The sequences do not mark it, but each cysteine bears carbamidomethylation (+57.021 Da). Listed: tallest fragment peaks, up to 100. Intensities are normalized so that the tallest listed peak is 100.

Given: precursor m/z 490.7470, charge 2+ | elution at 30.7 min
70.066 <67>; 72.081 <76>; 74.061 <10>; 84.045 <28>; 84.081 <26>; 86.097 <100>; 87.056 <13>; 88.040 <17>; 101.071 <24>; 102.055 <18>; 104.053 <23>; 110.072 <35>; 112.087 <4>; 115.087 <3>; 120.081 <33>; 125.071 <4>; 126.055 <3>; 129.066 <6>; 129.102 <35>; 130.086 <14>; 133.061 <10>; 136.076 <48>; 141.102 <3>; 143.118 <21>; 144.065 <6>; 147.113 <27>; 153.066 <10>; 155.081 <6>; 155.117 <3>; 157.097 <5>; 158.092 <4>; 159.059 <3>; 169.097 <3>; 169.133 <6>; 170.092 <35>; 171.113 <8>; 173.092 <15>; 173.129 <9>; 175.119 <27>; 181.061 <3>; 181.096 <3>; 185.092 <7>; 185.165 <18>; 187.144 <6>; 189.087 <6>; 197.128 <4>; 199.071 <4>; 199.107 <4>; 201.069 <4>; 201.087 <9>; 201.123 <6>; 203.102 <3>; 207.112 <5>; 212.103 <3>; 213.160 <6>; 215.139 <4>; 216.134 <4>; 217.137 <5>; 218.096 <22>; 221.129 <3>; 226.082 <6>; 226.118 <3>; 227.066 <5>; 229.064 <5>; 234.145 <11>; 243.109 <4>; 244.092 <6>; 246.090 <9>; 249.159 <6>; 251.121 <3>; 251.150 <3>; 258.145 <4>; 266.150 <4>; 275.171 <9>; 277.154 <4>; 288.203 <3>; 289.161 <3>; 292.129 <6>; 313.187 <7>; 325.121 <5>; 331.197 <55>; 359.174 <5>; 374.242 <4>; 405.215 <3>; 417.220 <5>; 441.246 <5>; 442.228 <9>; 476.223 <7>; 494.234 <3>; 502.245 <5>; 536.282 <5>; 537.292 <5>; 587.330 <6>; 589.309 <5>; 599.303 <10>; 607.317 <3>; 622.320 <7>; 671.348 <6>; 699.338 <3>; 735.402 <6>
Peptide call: NMLYQPSK
Estimated confidence: strong
Modified residues: none; Molecular formula: C43H69N11O13S; Monoisotopic mass: 979.4797 Da; Precursor mass error: -0.3 ppm; Bonds covered: 5 of 7; Neutral mass: 979.479 Da; Order not shown by the fragments: N1-M2, Y4-Q5
Fragment matches: y1 = 147.113, y2 = 234.145, y3 = 331.197, y5 = 622.320, y6 = 735.402, b2 = 246.090, b3 = 359.174, y1-18 = 129.102, y1-17 = 130.086, y2-18 = 216.134, y3-18 = 313.187, y4-18 = 441.246, y4-17 = 442.228, y4-18^2 = 221.129, b2-17 = 229.064, a1 = 87.056, a2 = 218.096, LYQ internal = 405.215, immonium P = 70.066, immonium Q-17 = 84.045, immonium K-17 = 84.081, immonium L/I = 86.097, immonium Q = 101.071, immonium M = 104.053, immonium Y = 136.076

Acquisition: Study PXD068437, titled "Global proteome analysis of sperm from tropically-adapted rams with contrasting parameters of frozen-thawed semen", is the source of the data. Derived from Ovis aries. Sample details: strain: hair sheep. Digest: trypsin. The experiment used Q Exactive Plus as its mass spectrometer.